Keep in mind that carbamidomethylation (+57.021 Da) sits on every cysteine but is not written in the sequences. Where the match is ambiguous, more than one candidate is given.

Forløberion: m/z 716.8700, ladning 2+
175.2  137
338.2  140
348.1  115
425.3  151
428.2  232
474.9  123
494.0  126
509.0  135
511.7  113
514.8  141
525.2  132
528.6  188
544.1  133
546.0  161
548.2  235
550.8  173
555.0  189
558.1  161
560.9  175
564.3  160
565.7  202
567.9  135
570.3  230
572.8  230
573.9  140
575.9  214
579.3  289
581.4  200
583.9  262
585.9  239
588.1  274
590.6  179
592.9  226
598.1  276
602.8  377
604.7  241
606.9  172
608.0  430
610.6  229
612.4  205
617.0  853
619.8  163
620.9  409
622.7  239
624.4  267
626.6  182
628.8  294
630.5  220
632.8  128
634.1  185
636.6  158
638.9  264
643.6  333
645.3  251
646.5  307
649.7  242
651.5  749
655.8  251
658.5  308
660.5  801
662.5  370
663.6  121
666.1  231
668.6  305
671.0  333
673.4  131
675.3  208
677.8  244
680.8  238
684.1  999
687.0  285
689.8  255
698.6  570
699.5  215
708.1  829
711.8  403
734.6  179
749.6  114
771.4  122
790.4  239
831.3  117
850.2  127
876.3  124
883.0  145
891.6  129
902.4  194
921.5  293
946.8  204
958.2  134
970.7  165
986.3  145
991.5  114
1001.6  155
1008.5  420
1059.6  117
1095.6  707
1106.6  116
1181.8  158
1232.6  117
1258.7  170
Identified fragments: 175.2 (y1), 662.5 (y6), 790.4 (y7), 921.5 (y8), 1008.5 (y9), 1095.6 (y10), 1232.6 (y11), 617.0 (y11++), 660.5 (y12++), 338.2 (b3), 425.3 (b4), 771.4 (b7), 1258.7 (b12), 991.5 (y9-NH3), 708.1 (prec-H2O++), 663.6 (y6 isotope)
Peptide call: ISHSSMQGSSKKR
Match probability: 0.99
Modifications: none
Theoretical neutral mass: 1431.7252 Da
Intensity explained: 23%
Backbone bonds with an ion: 8 of 12
Order not fixed by the main ion series: G8-K12

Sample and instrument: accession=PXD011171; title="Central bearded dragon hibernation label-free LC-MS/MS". The sample is from Pogona vitticeps. Protease: trypsin. The instrument in this experiment was Orbitrap Fusion Lumos. MS2 resolution: low (0.5 m/z tolerance).